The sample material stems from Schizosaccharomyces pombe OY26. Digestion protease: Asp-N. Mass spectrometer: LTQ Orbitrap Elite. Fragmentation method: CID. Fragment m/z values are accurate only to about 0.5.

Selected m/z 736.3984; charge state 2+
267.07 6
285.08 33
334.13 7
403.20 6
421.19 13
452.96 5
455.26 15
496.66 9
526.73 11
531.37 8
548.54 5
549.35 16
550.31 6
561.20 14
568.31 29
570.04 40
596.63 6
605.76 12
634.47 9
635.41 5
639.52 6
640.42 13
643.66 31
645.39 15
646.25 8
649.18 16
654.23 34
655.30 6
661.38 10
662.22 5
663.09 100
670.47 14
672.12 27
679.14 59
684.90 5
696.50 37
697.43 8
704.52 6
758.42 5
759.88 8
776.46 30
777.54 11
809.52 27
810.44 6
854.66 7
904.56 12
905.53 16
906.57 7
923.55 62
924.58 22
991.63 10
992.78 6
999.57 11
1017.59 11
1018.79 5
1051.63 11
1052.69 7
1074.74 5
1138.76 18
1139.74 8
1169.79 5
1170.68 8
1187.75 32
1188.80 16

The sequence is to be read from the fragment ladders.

A neutral mass of 1470.782 Da follows from the precursor at m/z 736.3984 with charge 2+.

y ions in order from the C-terminus, measured from water plus a proton (19.018):
y2 285.08: +266.06 = tentatively E + H, order unknown
y4 455.26: +170.18 = tentatively A + V, or G + L/I, order unknown
y5 568.31: +113.05 = L/I
y6 696.50: +128.19 = K/Q
y7 809.52: +113.02 = L/I
y8 923.55: +114.03 = N
y9 1051.63: +128.08 = K/Q
y10 1138.76: +87.13 = S
Remaining mass between the last y ion and MH+: 333.03 = tentatively F + W, or M(+15.99) + W, order unknown

b series, read from the N-terminus, starting from a proton (1.007):
b(n) 334.13: +333.12 = tentatively F + W, or M(+15.99) + W, order unknown
b(n) 421.19: +87.06 = S
b(n) 549.35: +128.16 = K/Q
b(n) 776.46: +227.11 = tentatively A + R, or K/Q + V, or L/I + N, order unknown
b(n) 904.56: +128.10 = K/Q
b(n) 1017.59: +113.03 = L/I
b(n) 1074.74: +57.15 = G
b(n) 1187.75: +113.01 = L/I
Going from the last b ion to the whole peptide (MH+ minus water): 266.03 = tentatively E + H, order unknown

The steps fix <333.12>S(K/Q)NL(K/Q)LGL<266.06>, where a mass stands for residues that they leave open. L = Leu or Ile.

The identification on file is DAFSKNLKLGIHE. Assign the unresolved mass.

- DAF: calculated 333.132, observed 333.12
- HE: calculated 266.102, observed 266.06
Total: 1470.783 Da calculated, 1470.782 Da from the precursor.

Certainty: very strong
What each peak is: b12^2 (663.09), y8 (923.55), y12^2 (679.14), y10^2 (570.04), y6 (696.50), y2 (285.08), b11 (1187.75), y11^2 (643.66), b7 (776.46), y5 (568.31), y7 (809.52), y8 M+1 (924.58), y10 (1138.76), b11 M+1 (1188.80), y8-18 (905.53), b5 (549.35), y4 (455.26), b6-18 (645.39), b4 (421.19), b8 (904.56), y9 (1051.63), b7 M+1 (777.54), b9-18 (999.57), b9 (1017.59), y11-18^2 (634.47), b5-18 (531.37), y6 M+1 (697.43), b11-17 (1170.68), y10 M+1 (1139.74), b3 (334.13), y9 M+1 (1052.69), y2-18 (267.07), b4-18 (403.20), y7 M+1 (810.44), b7-18 (758.42), b11-18 (1169.79), b10 (1074.74)